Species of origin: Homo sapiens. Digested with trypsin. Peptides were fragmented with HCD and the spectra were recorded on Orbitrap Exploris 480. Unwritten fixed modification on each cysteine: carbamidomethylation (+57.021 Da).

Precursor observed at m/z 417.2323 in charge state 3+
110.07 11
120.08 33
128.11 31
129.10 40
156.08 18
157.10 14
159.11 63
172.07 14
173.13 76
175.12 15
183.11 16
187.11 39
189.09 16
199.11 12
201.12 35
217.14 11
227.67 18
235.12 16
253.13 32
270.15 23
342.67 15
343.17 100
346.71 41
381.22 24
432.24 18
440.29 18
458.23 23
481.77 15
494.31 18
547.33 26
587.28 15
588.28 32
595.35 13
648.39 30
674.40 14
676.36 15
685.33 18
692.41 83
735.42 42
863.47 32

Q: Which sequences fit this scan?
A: VTSVGNPTIKPH - secure

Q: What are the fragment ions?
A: y1 = 156.08 | y2 = 253.13 | y3 = 381.22 | y4 = 494.31 | y5 = 595.35 | y6 = 692.41 | y6^2 = 346.71 | y8 = 863.47 | y8^2 = 432.24 | y9^2 = 481.77 | b2 = 201.12 | y2-18 = 235.12 | y6-18 = 674.40 | b2-18 = 183.11 | b3-18 = 270.15 | a2 = 173.13 | int(VG-28) = 129.10 | int(VG) = 157.10 | int(SV-28) = 159.11 | int(GN) = 172.07 | int(SV) = 187.11 | int(TS) = 189.09 | int(PT) = 199.11 | int(PTIK) = 440.29 | imm. H = 110.07

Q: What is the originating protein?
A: Rho guanine nucleotide exchange factor 7 (ARHGEF7, Q14155), residues 579 to 590.

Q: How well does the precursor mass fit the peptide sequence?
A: Error in ppm: -6.0 (calculated m/z 417.2348).

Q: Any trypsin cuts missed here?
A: Missed sites: 0.

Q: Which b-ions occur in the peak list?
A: b2.